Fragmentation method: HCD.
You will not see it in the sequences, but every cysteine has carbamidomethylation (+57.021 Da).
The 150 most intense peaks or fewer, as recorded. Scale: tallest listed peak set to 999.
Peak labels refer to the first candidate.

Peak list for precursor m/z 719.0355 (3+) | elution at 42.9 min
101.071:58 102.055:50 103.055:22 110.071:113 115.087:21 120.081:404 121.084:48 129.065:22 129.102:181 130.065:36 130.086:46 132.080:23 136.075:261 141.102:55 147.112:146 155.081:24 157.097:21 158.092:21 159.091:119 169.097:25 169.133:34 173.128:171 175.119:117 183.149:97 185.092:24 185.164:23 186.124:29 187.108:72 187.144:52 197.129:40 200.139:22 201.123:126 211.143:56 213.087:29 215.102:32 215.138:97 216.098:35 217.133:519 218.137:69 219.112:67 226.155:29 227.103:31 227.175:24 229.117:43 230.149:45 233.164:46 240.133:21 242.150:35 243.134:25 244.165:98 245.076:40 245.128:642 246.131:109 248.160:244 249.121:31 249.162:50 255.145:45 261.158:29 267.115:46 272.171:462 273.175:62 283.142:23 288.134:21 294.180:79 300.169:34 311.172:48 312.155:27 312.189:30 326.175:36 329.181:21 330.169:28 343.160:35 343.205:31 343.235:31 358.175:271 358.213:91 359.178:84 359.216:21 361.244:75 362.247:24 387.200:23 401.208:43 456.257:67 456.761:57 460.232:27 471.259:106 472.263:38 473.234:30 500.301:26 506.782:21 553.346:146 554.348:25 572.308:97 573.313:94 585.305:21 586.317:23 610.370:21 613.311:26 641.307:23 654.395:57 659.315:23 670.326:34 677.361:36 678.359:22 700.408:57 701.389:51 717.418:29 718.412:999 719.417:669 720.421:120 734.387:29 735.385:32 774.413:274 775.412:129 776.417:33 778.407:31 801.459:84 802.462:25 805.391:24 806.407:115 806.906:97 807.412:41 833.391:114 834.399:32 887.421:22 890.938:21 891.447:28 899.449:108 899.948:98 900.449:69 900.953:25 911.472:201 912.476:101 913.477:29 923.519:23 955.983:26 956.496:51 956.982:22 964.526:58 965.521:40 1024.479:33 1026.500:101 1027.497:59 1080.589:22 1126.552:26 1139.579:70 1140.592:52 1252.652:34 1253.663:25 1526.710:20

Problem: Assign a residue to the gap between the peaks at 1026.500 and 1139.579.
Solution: Observed 113.079, residue mass 113.084, matched to leucine or isoleucine (L/I).

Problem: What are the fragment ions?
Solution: 175.119: y1 +R, 272.171: y2 +P, 677.361: y5 +YLE, 774.413: y6 +P, 911.472: y7 +H, 1026.500: y8 +D, 1139.579: y9 +I, 734.387: y12 2+ +SQL, 806.407: y14 2+ +GS, 899.449: y15 2+ +W, 955.983: y16 2+ +I, 245.128: b2 +PF, 358.213: b3 +I, 158.092: y1-NH3, 255.145: y2-NH3, 890.938: y15-NH3 2+, 217.133: a2, 201.123: int(ID-CO), 215.138: int(LE-CO), 216.098: int(SQ), 227.103: int(EP), 227.175: int(LI), 229.117: int(ID), 233.164: int(FI-CO), 242.150: int(QL), 243.134: int(LE), 261.158: int(FI), 300.169: int(IW), 311.172: int(SQL-H2O), 329.181: int(SQL), 101.071: Imm-Q, 102.055: Imm-E, 110.071: Imm-H, 120.081: Imm-F, 136.075: Imm-Y, 159.091: Imm-W, 121.084: Imm-F isotope, 218.137: a2 isotope, 246.131: b2 isotope, 273.175: y2 isotope, 359.216: b3 isotope, 678.359: y5 isotope, 775.412: y6 isotope, 776.417: y6 2nd isotope, 806.906: y14 2+ isotope, 807.412: y14 2+ 2nd isotope, 891.447: y15-NH3 2+ isotope, 899.948: y15 2+ isotope, 900.449: y15 2+ 2nd isotope, 900.953: y15 2+ 3rd isotope, 912.476: y7 isotope, 913.477: y7 2nd isotope, 1027.497: y8 isotope, 1140.592: y9 isotope

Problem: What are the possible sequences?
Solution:
#1 PFIWGSSQLIDHPYLEPR, probability 0.99
Probable co-eluting peptide: LPPKVESLESLYFTPIPAR (3+, m/z 719.74): 211.143: b2, 553.346: y5, 654.395: y6, 801.459: y7, 964.526: y8, 1080.589: b10